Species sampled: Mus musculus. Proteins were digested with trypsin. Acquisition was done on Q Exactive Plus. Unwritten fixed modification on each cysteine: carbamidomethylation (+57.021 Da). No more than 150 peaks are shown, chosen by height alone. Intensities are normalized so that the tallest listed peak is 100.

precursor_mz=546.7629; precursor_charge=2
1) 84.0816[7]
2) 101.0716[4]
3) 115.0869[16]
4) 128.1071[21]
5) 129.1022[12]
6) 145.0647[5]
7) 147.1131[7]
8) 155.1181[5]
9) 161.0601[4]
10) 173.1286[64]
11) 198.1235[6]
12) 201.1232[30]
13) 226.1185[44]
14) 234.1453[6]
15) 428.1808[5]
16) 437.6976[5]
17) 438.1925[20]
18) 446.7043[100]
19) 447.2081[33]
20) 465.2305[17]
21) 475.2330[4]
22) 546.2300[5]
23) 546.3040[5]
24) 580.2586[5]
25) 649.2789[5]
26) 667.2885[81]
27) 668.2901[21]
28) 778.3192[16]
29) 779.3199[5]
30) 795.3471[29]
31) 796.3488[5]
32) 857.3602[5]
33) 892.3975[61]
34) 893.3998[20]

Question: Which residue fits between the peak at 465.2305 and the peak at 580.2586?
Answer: Gap: 115.0281 | Match: aspartate (D) | Residue mass: 115.0269

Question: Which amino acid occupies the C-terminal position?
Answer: K, lysine.

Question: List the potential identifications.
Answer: VTPQSDGSSSK
Confidence: 0.99
Next best: nothing close

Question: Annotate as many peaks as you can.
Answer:
* 84.08 = imm(K-NH3)
* 101.07 = imm(Q)
* 129.10 = y1-H2O
* 147.11 = y1
* 173.13 = a2
* 198.12 = int. PQ-CO
* 201.12 = b2
* 226.12 = int. PQ
* 234.15 = y2
* 428.18 = int. PQSD
* 437.70 = y9-H2O 2+
* 438.19 = y9-NH3 2+
* 446.70 = y9 2+
* 447.21 = y9 2+ M+1
* 465.23 = y5
* 580.26 = y6
* 649.28 = y7-H2O
* 667.29 = y7
* 668.29 = y7 M+1
* 778.32 = y8-NH3
* 779.32 = y8-NH3 M+1
* 795.35 = y8
* 796.35 = y8 M+1
* 892.40 = y9
* 893.40 = y9 M+1